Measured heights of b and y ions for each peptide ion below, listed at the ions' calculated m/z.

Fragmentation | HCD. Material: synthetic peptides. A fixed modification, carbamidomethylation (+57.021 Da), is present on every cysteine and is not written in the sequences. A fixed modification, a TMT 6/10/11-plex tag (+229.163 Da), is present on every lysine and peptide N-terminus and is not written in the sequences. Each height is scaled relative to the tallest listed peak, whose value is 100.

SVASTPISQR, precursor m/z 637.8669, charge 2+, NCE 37
175.119 71 y1
303.178 5 y2
317.202 57 b1
390.210 10 y3
416.271 43 b2
487.308 33 b3
574.340 43 b4
600.346 33 y5
675.387 100 b5
701.394 10 y6
788.426 29 y7
859.463 43 y8
885.524 33 b7
958.532 33 y9
972.556 10 b8

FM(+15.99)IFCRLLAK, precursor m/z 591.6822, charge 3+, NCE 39
376.276 58 y1
377.239 24 b1
415.295 9 y5++
447.313 100 y2
495.310 10 y6++
524.274 15 b2
550.783 11 b6++
560.397 67 y3
568.844 17 y7++
625.386 23 y8++
637.358 20 b3
673.481 49 y4
699.385 5 b9++
784.427 15 b4
1396.801 5 y9
1397.764 6 b9

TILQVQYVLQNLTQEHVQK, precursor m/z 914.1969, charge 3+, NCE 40
331.218 19 b1
370.734 6 y4++
376.276 50 y1
444.302 34 b2
504.334 53 y2
557.386 42 b3
603.403 40 y3
685.445 100 b4
740.462 24 y4
784.513 44 b5
869.504 12 y5
912.572 69 b6
997.563 8 y6
1075.635 32 b7
1098.610 15 y7
1174.703 25 b8
1211.695 4 y8
1287.787 7 b9
1325.737 7 y9
1415.846 3 b10
1566.880 4 y11

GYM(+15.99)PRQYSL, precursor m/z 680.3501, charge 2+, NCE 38
219.134 75 y2
287.192 75 b1
425.726 50 b5++
450.255 100 b2
597.290 100 b3
763.410 50 y6
1141.566 100 b7

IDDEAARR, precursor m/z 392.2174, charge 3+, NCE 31
166.114 3 y2++
175.119 100 y1
237.151 48 y4++
301.672 85 y5++
331.220 3 y2
343.254 11 b1
359.186 34 y6++
402.257 6 y3
416.699 10 y7++
458.281 32 b2
573.308 78 b3
702.351 20 b4
773.388 5 b5
832.391 3 y7
844.425 2 b6

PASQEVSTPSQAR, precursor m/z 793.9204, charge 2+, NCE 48
175.119 100 y1
246.156 20 y2
327.223 7 b1
330.177 4 y6++
374.215 11 y3
398.260 68 b2
461.247 6 y4
485.292 58 b3
558.299 31 y5
613.351 65 b4
659.347 5 y6
742.393 86 b5
746.379 6 y7
841.462 16 b6
845.448 6 y8
928.494 8 b7
974.490 2 y9
1102.549 1 y10

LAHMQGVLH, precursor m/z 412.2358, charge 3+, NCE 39
156.077 92 y1
269.161 18 y2
276.179 35 b3++
341.699 6 b4++
343.254 40 b1
368.229 2 y3
405.728 16 b5++
414.291 100 b2
425.251 5 y4
434.239 25 b6++
551.350 42 b3
682.391 8 b4
684.350 1 y6
867.471 1 b6

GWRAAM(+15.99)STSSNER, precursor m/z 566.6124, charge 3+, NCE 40
175.119 100 y1
287.192 9 b1
304.162 9 y2
315.190 36 b3++
350.708 5 b4++
386.227 9 b5++
418.204 9 y3
473.271 18 b2
505.237 23 y4
553.784 9 b8++
592.269 59 y5
597.300 9 b9++
640.816 5 b10++
693.316 59 y6
697.838 9 b11++
780.348 59 y7

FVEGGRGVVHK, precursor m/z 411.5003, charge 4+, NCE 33
257.171 47 y2++
306.705 3 y3++
346.884 22 y8+++
376.276 100 y1
377.239 17 b1
384.750 3 y5++
422.921 1 y10+++
423.242 5 b10+++
438.250 5 b6++
466.761 15 b7++
476.307 21 b2
513.335 29 y2
516.295 67 b8++
519.822 18 y8++
565.830 93 b9++
584.343 16 y9++
605.350 12 b3
612.403 2 y3
633.878 14 y10++
634.359 11 b10++
1031.583 3 b8

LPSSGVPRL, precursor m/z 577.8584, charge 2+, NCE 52
271.176 70 y5++
288.203 3 y2
343.254 100 b1
385.256 24 y3
440.307 3 b2
484.324 2 y4
527.339 7 b3
541.346 3 y5
614.371 14 b4
628.378 4 y6
671.393 26 b5
715.410 7 y7
770.461 2 b6
812.462 13 y8

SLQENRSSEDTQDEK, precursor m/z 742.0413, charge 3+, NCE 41
317.202 23 b1
376.276 38 y1
430.286 23 b2
479.269 16 b6++
505.318 72 y2
558.345 33 b3
566.301 7 b8++
620.345 40 y3
630.823 15 b9++
687.387 46 b4
688.336 100 b10++
748.404 16 y4
769.368 28 y11++
801.430 24 b5
802.889 12 b12++
833.890 6 y12++
849.452 76 y5
860.403 53 b13++
897.919 9 y13++
924.924 12 b14++
954.461 10 y14++
964.478 22 y6
1093.521 8 y7
1180.553 12 y8
1267.585 15 y9
1375.665 14 b10